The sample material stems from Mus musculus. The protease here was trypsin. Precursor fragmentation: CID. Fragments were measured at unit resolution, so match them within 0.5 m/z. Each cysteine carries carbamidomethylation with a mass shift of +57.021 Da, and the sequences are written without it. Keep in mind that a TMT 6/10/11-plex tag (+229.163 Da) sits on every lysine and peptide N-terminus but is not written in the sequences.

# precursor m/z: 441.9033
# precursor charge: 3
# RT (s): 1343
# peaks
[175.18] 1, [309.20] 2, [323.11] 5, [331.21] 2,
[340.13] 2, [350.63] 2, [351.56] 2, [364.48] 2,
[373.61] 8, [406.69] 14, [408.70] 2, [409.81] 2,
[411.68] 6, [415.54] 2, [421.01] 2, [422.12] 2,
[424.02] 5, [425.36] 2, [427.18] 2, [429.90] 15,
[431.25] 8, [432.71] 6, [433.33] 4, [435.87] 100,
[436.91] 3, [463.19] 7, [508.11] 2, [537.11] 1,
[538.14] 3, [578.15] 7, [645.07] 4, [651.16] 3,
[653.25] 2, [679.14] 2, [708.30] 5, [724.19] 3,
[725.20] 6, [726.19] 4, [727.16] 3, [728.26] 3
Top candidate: YDHTDSK (probable, 90%)
PTMs: only the fixed ones | Calculated mass: 1322.6872 Da | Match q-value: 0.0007 | Species: Mus musculus | Observed mass: 1322.688 Da | Stretches of unproven order: Y1-D2, S6-K7
Matched peaks: [(323.11, "b3^2"), (373.61, "b4^2"), (431.25, "b5^2"), (435.87, "precursor-H2O^3"), (463.19, "y2"), (508.11, "b2"), (578.15, "y3"), (645.07, "b3"), (679.14, "y4")]